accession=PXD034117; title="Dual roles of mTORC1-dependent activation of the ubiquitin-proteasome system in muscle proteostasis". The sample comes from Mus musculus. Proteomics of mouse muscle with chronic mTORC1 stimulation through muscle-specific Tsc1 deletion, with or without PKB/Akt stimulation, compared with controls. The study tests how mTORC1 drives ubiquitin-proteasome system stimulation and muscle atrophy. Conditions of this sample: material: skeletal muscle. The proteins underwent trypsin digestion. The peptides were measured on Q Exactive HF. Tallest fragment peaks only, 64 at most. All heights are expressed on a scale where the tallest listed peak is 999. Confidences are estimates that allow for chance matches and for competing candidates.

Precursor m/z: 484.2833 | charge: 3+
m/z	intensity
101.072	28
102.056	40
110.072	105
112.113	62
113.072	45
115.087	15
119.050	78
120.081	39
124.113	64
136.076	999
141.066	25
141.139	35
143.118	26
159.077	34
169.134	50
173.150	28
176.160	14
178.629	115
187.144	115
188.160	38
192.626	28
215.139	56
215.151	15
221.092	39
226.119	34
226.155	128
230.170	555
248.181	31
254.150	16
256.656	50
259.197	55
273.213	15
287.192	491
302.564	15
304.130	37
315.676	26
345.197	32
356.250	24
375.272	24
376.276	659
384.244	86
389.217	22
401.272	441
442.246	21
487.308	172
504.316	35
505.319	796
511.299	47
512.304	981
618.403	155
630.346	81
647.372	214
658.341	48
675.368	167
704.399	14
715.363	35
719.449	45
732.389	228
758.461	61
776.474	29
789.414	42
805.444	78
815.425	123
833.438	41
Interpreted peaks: y1+ at 376.276, y2+ at 505.319, y3+ at 618.403, y4+ at 719.449, y5+ at 776.474, b1+ at 287.192, b2+ at 384.244, b3+ at 512.304, b4+ at 675.368, b5+ at 732.389, b6+ at 833.438, y2-H2O+ at 487.308, y5-H2O+ at 758.461, b4-NH3+ at 658.341, b5-NH3+ at 715.363, b6-H2O+ at 815.425, a1+ at 259.197, a2+ at 356.250, a4+ at 647.372, a5+ at 704.399, a6+ at 805.444, int. GT-H2O at 141.066, int. GT at 159.077, int. TL-CO at 187.144, int. TL at 215.139, int. YG at 221.092, int. PQ at 226.119, immonium Q at 101.072, immonium E at 102.056, immonium Y at 136.076, cleaved tag at 230.170
Leading candidate: (tmt)-GPQYGTLEK(tmt)
Confidence: secure
Not ruled out: none
PTMs: a TMT 6/10/11-plex tag on the N-terminus and a TMT 6/10/11-plex tag on K9; Elemental formula: C60[13C]8H109N13[15N]2O19; Calculated monoisotopic mass: 1449.8233 Da; Matched intensity: 78%; Bonds covered: 8 of 8; Source protein: Protein kinase C and casein kinase II substrate protein 3 (Pacsin3, Q99JB8); Residues: 71-79; Protein's organism: Mus musculus; Order not fixed by the main ion series: none